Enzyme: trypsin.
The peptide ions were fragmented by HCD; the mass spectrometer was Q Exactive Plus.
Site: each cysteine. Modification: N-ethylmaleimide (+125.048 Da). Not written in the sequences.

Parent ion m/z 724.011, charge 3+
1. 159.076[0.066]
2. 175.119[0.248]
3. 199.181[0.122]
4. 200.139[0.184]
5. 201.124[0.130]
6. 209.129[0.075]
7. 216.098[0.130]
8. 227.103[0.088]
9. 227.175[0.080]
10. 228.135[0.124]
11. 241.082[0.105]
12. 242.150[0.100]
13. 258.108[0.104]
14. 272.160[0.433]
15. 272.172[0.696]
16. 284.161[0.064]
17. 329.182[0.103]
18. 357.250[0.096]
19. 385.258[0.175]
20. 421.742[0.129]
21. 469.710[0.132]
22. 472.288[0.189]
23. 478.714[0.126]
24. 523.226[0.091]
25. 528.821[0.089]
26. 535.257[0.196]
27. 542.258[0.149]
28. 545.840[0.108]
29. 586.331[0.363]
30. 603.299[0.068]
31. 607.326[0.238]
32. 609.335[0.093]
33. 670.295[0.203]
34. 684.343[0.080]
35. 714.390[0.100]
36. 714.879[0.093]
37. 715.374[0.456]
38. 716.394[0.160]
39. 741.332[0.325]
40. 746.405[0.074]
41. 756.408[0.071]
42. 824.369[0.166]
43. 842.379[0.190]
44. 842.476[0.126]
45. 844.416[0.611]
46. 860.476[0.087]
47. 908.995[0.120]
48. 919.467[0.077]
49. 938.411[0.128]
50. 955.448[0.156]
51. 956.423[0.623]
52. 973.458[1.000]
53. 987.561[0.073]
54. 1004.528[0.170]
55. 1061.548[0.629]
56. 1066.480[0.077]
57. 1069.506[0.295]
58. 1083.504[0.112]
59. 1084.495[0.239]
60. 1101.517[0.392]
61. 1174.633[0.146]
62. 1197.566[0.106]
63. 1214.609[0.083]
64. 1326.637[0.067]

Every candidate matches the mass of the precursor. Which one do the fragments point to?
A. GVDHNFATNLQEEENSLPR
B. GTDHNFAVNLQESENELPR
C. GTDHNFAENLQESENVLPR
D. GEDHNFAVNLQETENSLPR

Answer: A

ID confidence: 99%
Peaks accounted for: y1 (175.119), int. SL (201.124), int. TN (216.098), y4-NH3^2 (228.135), int. LQ (242.150), int. QE (258.108), y2 (272.172), int. TNL (329.182), y3 (385.258), b9-H2O^2 (469.710), y4 (472.288), b9^2 (478.714), b5 (523.226), b10^2 (535.257), y9-H2O^2 (542.258), y5 (586.331), b6 (670.295), y6 (715.374), b7 (741.332), b8-H2O (824.369), b8 (842.379), y7 (844.416), b9-H2O (938.411), y8-H2O (955.448), b9 (956.423), y8 (973.458), b10 (1069.506), y9-H2O (1083.504), y9-NH3 (1084.495), y9 (1101.517), b11 (1197.566), y10 (1214.609)